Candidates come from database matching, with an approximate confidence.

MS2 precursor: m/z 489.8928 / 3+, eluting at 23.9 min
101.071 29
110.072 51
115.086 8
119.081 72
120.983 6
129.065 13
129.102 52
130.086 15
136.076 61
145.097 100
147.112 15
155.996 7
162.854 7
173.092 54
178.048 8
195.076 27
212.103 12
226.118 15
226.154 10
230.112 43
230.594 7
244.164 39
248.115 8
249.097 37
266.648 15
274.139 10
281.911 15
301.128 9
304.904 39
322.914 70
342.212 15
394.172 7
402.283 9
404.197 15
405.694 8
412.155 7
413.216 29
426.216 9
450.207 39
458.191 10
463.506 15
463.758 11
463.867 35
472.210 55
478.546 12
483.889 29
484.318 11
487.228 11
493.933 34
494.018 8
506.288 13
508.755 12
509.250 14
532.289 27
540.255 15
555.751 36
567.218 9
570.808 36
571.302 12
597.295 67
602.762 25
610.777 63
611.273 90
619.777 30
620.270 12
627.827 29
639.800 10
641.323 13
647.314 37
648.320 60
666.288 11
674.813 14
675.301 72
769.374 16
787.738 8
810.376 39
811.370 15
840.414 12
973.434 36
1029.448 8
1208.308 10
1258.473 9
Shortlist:
1) TQQHYYDKC[Carbamidomethyl]PK [very high, 99%]
PTMs: carbamidomethylation on C9 | Chemical formula: C64H94N18O20S | Intensity explained: 42% | Protein match: Glycogen phosphorylase, liver form (PYGL, P06737) | Location: 71-81 | Protein's organism: Homo sapiens | Neutral mass: 1466.657 Da
What each peak is:
mz,ion
611.273,y9-NH3 2+
675.301,y10-NH3 2+
610.777,y9-H2O 2+
136.076,Imm-Y
129.102,y1-H2O
110.072,Imm-H
230.112,b2
810.376,y6
244.164,y2
647.314,y5
555.751,y8 2+
973.434,y7
619.777,y9 2+
483.889,precursor-H2O 3+
101.071,Imm-Q
532.289,y4
130.086,y1-NH3
404.197,y3
147.112,y1
266.648,y4 2+
674.813,y10-H2O 2+
212.103,b2-H2O
487.228,y7 2+
226.154,y2-H2O
567.218,internal YDKC[Carbamidomethyl]
248.115,b4 2+
405.694,y6 2+

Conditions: Organism: Homo sapiens. Sample details: clinical group: acute myeloid leukemia; method: Q Exactive LC-MS/MS. The peptides result from digestion with trypsin. Fragmentation: HCD.